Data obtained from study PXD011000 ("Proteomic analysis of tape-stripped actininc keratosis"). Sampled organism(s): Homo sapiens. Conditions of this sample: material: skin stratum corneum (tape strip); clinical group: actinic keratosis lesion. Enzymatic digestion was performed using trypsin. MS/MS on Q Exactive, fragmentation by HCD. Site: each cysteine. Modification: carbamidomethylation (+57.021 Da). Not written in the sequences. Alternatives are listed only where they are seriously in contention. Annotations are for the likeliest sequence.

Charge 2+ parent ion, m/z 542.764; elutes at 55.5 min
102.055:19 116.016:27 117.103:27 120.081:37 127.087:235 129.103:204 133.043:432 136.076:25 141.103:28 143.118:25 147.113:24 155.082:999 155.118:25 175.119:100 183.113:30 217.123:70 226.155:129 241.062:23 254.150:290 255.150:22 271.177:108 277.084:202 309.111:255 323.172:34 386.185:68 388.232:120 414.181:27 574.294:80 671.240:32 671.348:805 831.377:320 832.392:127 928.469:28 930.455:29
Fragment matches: 175.119 y1, 388.232 y3, 574.294 y5, 671.348 y6, 831.377 y7, 930.455 y8, 155.082 b2, 254.150 b3, 414.181 b4, 127.087 a2, 226.155 a3, 386.185 a4, 133.043 imm. C(cam)
Best hit: [+26.0157]-AGVCPADNVR
Confidence: 85%
Close rivals: something else - 15%
PTMs: an acetaldehyde adduct on the N-terminus
Monoisotopic mass: 1083.5131 Da
Intensity explained: 73%
Cleavages seen: 6 of 9
Protein: WAP four-disulfide core domain protein 12 (WFDC12, Q8WWY7)
Residues: 31-40